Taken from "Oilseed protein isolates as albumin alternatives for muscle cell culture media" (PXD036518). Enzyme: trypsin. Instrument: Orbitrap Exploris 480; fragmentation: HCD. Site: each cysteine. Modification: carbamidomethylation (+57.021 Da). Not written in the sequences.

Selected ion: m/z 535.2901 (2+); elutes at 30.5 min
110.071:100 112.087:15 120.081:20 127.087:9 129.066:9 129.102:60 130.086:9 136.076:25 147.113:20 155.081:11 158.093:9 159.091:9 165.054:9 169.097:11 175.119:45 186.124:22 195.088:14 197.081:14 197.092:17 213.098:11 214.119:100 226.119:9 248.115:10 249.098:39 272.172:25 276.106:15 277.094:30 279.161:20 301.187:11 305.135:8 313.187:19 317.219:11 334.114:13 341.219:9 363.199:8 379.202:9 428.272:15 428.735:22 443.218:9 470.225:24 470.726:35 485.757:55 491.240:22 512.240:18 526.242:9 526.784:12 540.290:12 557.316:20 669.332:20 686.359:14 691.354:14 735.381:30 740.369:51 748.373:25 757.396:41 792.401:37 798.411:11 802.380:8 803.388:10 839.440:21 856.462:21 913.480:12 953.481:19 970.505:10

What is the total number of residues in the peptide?
9 residues long.

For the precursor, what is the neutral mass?
1068.566 Da, which is the difference m/z − 1.00728 multiplied by 2.

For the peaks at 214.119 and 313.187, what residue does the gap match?
They sit 99.068 apart, and that matches valine (V) (residue mass 99.068).

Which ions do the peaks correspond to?
175.12	y1 +R
272.17	y2 +P
428.27	y3 +R
557.32	y4 +E
279.16	y4^2
686.36	y5 +E
757.40	y6 +A
379.20	y6^2
856.46	y7 +V
428.74	y7^2
970.51	y8 +N
485.76	y8^2
214.12	b2 +VN
313.19	b3 +V
798.41	b7
158.09	y1-17
540.29	y4-17
669.33	y5-17
740.37	y6-17
839.44	y7-17
953.48	y8-17
197.09	b2-17
186.12	a2
112.09	imm R-17

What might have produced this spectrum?
1. VNVAEERPR (confidence 99%)

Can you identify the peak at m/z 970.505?
m/z 970.505 is y8: the last 8 residues (NVAEERPR), charge 1+.

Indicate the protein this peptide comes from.
28 kDa ribonucleoprotein, chloroplastic (LOC107926706, A0A1U8LEU1, Gossypium hirsutum), residues 309 to 317 (not unique: other genes encoding it, 15).

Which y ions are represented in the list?
y1, y2, y3, y4, y5, y6, y7 and y8.